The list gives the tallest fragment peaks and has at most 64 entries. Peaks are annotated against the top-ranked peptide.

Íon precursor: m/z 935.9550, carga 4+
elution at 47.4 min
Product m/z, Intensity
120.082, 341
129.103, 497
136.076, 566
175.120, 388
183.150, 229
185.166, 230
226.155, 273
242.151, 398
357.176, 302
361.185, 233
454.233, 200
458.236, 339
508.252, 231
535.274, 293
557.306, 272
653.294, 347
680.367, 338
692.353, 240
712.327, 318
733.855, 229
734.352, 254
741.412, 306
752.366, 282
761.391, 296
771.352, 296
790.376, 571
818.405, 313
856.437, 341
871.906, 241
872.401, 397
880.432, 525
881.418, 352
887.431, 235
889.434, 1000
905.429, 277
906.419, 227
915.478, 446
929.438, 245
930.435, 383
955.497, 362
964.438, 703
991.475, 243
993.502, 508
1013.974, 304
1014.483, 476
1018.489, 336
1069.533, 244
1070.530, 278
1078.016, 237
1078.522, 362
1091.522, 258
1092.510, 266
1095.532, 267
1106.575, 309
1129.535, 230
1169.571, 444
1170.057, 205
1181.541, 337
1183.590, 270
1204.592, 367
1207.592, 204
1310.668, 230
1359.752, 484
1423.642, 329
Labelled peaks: 175.120 -> y1 +R | 508.252 -> y4 +DFA | 889.434 -> y7 +PHF | 1018.489 -> y8 +E | 1181.541 -> y9 +Y | 1423.642 -> y12 +GGQ | 712.327 -> y12^2 | 790.376 -> y14^2 +GV | 871.906 -> y15^2 +Y | 964.438 -> y17^2 +AN | 1013.974 -> y18^2 +V | 1078.016 -> y19^2 +Q | 242.151 -> b2 +IQ | 357.176 -> b3 +D | 741.412 -> b7 | 856.437 -> b8 +D | 955.497 -> b9 +V | 872.401 -> y7-NH3 | 120.082 -> immonium F | 136.076 -> immonium Y | 1014.483 -> y18^2 iso1 | 1078.522 -> y19^2 iso1
Best candidate: IQDLTGLDVSTAEELQVANYGVGGQYEPHFDFAR with an M+1 precursor
Conf.: good
Mods: none; Formula: C166H247N43O56; Share of listed intensity explained: 41%; Bond coverage: 16 of 33; Protein match: Prolyl 4-hydroxylase subunit alpha-1 (P4HA1, P13674); Residues: 401-434

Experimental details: The sample under study is from Homo sapiens. Digestion enzyme: trypsin. The technique used to fragment the peptides was HCD.